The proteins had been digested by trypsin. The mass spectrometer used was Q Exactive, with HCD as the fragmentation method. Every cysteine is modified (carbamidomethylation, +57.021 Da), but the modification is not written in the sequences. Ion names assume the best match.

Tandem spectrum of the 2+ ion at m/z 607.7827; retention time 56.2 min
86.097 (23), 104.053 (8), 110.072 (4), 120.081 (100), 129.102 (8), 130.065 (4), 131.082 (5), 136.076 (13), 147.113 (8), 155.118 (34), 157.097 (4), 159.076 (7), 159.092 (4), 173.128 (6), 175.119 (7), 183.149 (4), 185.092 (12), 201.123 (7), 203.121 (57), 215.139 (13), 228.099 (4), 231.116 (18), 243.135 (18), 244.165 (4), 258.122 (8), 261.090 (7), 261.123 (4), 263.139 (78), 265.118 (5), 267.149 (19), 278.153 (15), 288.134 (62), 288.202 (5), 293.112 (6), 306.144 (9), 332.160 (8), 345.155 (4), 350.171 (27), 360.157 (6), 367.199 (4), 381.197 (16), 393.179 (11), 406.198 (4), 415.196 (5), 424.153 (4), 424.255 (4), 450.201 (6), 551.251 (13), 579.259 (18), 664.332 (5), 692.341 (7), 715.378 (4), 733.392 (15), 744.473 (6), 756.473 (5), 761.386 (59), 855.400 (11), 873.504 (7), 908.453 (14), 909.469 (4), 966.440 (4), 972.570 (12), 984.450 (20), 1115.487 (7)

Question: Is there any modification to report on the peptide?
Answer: No, none.

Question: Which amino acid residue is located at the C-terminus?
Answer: Lysine, written K.

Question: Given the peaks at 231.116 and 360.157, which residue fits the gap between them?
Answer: A residue mass of 129.043, that of glutamate (E), matches the observed gap of 129.041.

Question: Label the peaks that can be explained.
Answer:
mz,ion
147.113,y1
278.153,y2
393.179,y3
579.259,y4
692.341,y5
855.400,y6
984.450,y7
1115.487,y8
231.116,b2
360.157,b3
129.102,y1-H2O
261.123,y2-NH3
966.440,y7-H2O
203.121,a2
332.160,a3
406.198,internal EYI
415.196,internal IWD
424.153,internal MEY
86.097,imm(L/I)
104.053,imm(M)
136.076,imm(Y)
159.092,imm(W)

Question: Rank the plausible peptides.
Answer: VMEYIWDMK, 99%